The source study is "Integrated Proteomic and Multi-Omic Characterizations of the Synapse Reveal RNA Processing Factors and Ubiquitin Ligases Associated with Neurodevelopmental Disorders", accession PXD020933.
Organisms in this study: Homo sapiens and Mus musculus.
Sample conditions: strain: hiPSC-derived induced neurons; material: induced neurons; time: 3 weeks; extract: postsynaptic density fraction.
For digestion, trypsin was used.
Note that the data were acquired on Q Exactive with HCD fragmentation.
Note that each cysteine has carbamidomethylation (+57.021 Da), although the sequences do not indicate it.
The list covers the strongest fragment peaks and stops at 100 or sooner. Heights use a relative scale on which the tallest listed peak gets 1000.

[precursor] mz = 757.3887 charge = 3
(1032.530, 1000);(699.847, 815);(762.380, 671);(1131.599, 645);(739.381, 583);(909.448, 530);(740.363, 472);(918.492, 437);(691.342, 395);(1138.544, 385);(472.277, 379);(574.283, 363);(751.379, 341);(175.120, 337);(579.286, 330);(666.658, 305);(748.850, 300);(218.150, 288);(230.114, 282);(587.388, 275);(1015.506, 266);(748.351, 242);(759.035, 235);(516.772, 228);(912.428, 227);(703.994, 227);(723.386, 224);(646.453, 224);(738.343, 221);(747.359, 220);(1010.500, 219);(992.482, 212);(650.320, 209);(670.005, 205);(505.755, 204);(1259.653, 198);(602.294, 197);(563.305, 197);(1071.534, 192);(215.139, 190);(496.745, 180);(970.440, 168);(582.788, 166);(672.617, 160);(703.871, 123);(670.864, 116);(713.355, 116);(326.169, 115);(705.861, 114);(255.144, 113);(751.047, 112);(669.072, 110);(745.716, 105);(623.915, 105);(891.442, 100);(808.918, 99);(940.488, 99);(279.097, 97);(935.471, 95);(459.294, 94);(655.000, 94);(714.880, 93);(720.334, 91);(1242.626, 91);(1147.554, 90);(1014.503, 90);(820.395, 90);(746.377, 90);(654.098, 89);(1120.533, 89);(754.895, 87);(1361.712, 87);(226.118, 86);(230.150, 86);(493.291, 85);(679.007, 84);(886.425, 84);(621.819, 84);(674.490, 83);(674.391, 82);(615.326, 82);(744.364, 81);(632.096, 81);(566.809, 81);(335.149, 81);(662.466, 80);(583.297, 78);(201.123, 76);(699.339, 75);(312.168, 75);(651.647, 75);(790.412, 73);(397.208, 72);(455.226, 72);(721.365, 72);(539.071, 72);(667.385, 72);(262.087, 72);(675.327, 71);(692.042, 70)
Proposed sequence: KTCTTVAFTQVNSEDKGALAK picked at isotope +1, 0.90
Molecular formula: C96H161N27O34S; Cleavages seen: 12 of 20; Observed mass: 2269.144 Da (M+1 peak); Order not shown by the fragments: K1-T2, T4-V6, S13-D15, G17-L19, A20-K21
Ions assigned:
* 218.150 = y2+
* 459.294 = y5+
* 587.388 = y6+
* 918.492 = y9+
* 1032.530 = y10+
* 516.772 = y10++
* 1131.599 = y11+
* 1259.653 = y12+
* 940.488 = y18++
* 230.150 = b2+
* 691.342 = b6+
* 762.380 = b7+
* 909.448 = b8+
* 455.226 = b8++
* 1010.500 = b9+
* 505.755 = b9++
* 1138.544 = b10+
* 201.123 = y2-NH3+
* 1014.503 = y10-H2O+
* 1015.506 = y10-NH3+
* 1242.626 = y12-NH3+
* 621.819 = y12-NH3++
* 744.364 = b7-H2O+
* 891.442 = b8-H2O+
* 992.482 = b9-H2O+
* 496.745 = b9-H2O++
* 1120.533 = b10-H2O+
* 751.047 = parent-H2O+++
* 751.379 = parent-NH3+++